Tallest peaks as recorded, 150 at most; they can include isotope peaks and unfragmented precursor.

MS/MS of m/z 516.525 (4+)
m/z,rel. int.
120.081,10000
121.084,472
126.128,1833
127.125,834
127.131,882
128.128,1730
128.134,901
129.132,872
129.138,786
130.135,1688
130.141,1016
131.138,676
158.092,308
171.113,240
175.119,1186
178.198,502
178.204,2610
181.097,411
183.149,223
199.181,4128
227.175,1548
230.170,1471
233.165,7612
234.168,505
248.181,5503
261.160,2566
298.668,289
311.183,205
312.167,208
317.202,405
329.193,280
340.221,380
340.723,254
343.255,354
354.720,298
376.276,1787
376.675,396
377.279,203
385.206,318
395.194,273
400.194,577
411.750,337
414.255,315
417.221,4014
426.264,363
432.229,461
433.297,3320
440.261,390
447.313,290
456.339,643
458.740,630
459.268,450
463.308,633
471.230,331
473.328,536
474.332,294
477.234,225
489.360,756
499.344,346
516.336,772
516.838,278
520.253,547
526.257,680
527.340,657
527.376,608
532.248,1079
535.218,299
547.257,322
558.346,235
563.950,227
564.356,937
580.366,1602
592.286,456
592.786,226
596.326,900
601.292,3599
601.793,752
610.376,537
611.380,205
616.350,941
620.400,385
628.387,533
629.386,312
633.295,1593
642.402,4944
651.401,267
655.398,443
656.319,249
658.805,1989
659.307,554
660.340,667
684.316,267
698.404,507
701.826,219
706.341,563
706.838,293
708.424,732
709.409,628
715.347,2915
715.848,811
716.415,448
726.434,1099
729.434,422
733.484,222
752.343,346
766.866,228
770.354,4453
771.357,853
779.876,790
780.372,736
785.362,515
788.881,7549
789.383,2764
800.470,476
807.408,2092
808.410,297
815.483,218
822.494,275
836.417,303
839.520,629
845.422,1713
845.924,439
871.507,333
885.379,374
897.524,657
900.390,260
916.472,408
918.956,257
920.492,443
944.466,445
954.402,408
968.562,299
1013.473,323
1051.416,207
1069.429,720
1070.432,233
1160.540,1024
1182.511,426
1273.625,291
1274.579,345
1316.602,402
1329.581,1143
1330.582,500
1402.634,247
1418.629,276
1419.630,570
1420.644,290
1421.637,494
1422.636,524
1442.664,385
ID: (+229.16)-ILFIFIDSDHTDNQR
Probability: 99%
Modifications: a TMT 6/10/11-plex tag on the N-terminus
Elemental formula: C90[13C]4H144N23[15N]O28
Calculated mass: 2062.0686 Da
Matched intensity: 30%
Precursor neutral mass: 2062.071 Da
Order not shown by the fragments: F3-S8, N13-Q14
Fragment matches: {"120.08": "F immonium", "121.08": "F immonium 13C", "126.13": "tag reporter", "127.13": "tag reporter", "127.13": "tag reporter", "128.13": "tag reporter", "128.13": "tag reporter", "129.13": "tag reporter", "129.14": "tag reporter", "130.14": "tag reporter", "130.14": "tag reporter", "131.14": "tag reporter", "158.09": "y(1)-17", "175.12": "y(1)", "230.17": "intact tag", "343.26": "b(1)", "376.68": "y(6)-18^2", "400.19": "y(3)-17", "417.22": "y(3)", "456.34": "b(2)", "532.25": "y(4)", "535.22": "y(9)-18^2", "633.30": "y(5)", "752.34": "y(6)-18", "770.35": "y(6)", "771.36": "y(6) 13C", "885.38": "y(7)", "954.40": "y(8)-18", "1069.43": "y(9)-18", "1070.43": "y(9)-18 13C", "1182.51": "y(10)-18", "1329.58": "y(11)-18", "1330.58": "y(11)-18 13C", "1442.66": "y(12)-18"}
Probable co-eluting peptide: (+229.16)-LLADPTGAFGK(+229.16) (3+, m/z 516.64): y(1) 376.28, y(2) 433.30, b(3) 527.38, y(3) 580.37, b(4) 642.40, y(4) 651.40, y(5) 708.42, b(7) 897.52, b(8) 968.56

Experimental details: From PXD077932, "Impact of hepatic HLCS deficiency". The sample was obtained from Mus musculus. Experimental condition: run type: fraction series; material: liver; genotype: Hlcs floxed; time: 24 h fasted; tmt mix: eGFP-injected control and iCre-injected Hlcs liver knockout; fraction: 12. Digestion: trypsin. The spectra come from Orbitrap Fusion Lumos, and fragmentation was by HCD.